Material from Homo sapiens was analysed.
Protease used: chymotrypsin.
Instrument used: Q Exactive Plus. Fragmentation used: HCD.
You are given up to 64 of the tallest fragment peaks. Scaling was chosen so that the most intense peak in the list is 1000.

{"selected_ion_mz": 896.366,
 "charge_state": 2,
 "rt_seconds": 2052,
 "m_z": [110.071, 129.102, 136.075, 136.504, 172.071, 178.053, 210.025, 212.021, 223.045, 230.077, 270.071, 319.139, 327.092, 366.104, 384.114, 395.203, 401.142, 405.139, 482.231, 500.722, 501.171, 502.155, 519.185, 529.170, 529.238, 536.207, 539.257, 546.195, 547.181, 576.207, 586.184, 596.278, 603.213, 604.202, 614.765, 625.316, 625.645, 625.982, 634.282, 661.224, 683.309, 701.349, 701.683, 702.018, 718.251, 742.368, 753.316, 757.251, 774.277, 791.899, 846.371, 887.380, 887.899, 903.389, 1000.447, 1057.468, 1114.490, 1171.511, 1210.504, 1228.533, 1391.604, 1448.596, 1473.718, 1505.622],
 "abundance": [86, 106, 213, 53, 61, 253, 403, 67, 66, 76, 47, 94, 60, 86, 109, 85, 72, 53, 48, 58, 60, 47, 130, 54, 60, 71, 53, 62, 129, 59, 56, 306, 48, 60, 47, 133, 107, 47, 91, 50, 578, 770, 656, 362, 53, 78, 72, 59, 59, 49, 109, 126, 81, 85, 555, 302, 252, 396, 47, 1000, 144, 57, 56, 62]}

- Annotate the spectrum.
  {"136.075": "Imm-Y", "172.071": "b2", "230.077": "int(ND)", "270.071": "b3-NH3", "327.092": "b4-NH3", "384.114": "b5-NH3", "395.203": "y3", "401.142": "b5", "482.231": "y4", "500.722": "y10 2+", "529.238": "y11 2+", "539.257": "y5", "546.195": "b6-H2O", "547.181": "b6-NH3", "596.278": "y6", "603.213": "b7-H2O", "604.202": "b7-NH3", "614.765": "y14 2+", "661.224": "b8-NH3", "683.309": "y7", "753.316": "y17 2+", "774.277": "b10-H2O", "846.371": "y8", "903.389": "y9", "1000.447": "y10", "1057.468": "y11", "1114.490": "y12", "1171.511": "y13", "1228.533": "y14", "1391.604": "y15"}

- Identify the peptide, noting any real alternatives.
  GNDGGYGGGGPGYSGGSRGY
Assignment confidence: confident, 98%

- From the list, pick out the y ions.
  y3, y4, y5, y6, y7, y8, y9, y10, y11, y12, y13, y14, y15 and y17.

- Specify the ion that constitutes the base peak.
  The ion y14 accounts for m/z 1228.533: the last 14 residues (GGGGPGYSGGSRGY), charge 1+.

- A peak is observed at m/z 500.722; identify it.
  The signal at m/z 500.722 is annotated y10 2+: the last 10 residues (PGYSGGSRGY), charge 2+.